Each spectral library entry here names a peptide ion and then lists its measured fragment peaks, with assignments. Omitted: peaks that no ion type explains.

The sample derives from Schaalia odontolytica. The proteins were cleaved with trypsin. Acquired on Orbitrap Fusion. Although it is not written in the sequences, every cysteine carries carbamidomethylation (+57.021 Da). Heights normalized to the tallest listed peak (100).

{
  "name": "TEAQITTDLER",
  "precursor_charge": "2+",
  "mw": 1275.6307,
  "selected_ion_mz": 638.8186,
  "peaks": [[175.12, 8, "y1"], [200.10, 9, "internal AQ"], [203.10, 17, "a2"], [231.10, 27, "b2"], [302.13, 9, "b3"], [417.25, 9, "y3"], [430.19, 11, "b4"], [532.27, 6, "y4"], [633.32, 21, "y5"], [734.37, 99, "y6"], [847.45, 78, "y7"], [958.49, 15, "y8-NH3"], [975.51, 34, "y8"], [1028.55, 10, "y9-H2O"], [1029.53, 9, "y9-NH3"], [1046.55, 100, "y9"]]
}
Reliability: fairly confident

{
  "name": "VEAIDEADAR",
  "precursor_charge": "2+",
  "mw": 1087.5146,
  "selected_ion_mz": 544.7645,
  "peaks": [[157.13, 13, "internal AI-CO"], [175.12, 7, "y1"], [185.13, 20, "internal AI"], [201.12, 26, "a2"], [229.12, 33, "b2"], [246.16, 17, "y2"], [300.15, 25, "b3"], [314.17, 36, "internal EAI"], [385.24, 9, "a4"], [413.24, 16, "b4"], [432.22, 5, "y4"], [561.26, 18, "y5"], [676.29, 58, "y6"], [789.37, 32, "y7"], [860.41, 100, "y8"], [971.44, 7, "y9-H2O"], [989.45, 24, "y9"]]
}
Reliability: confident

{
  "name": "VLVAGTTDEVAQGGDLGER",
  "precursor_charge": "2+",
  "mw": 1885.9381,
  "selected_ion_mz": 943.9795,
  "peaks": [[175.12, 7, "y1"], [185.16, 16, "a2"], [213.16, 40, "b2"], [312.23, 20, "b3"], [361.18, 7, "y3"], [474.27, 22, "y4"], [646.31, 7, "y6"], [703.34, 49, "y7"], [814.37, 6, "y8-NH3"], [831.40, 34, "y8"], [886.45, 6, "b9"], [902.43, 100, "y9"], [1001.50, 45, "y10"], [1130.54, 15, "y11"], [1245.57, 28, "y12"], [1346.62, 38, "y13"], [1447.67, 5, "y14"], [1486.68, 8, "y15-H2O"], [1504.68, 43, "y15"], [1575.72, 24, "y16"], [1674.80, 5, "y17"]]
}
Reliability: confident

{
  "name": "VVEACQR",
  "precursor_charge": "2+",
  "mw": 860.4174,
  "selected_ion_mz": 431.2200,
  "peaks": [[171.15, 26, "a2"], [175.12, 4, "y1"], [199.14, 7, "b2"], [201.12, 2, "internal VE-CO"], [229.12, 1, "internal VE"], [286.15, 3, "y2-NH3"], [303.18, 2, "y2"], [446.18, 4, "y3-NH3"], [463.21, 5, "y3"], [534.25, 25, "y4"], [645.28, 9, "y5-H2O"], [646.27, 4, "y5-NH3"], [663.29, 100, "y5"], [762.36, 24, "y6"]]
}
Reliability: fairly confident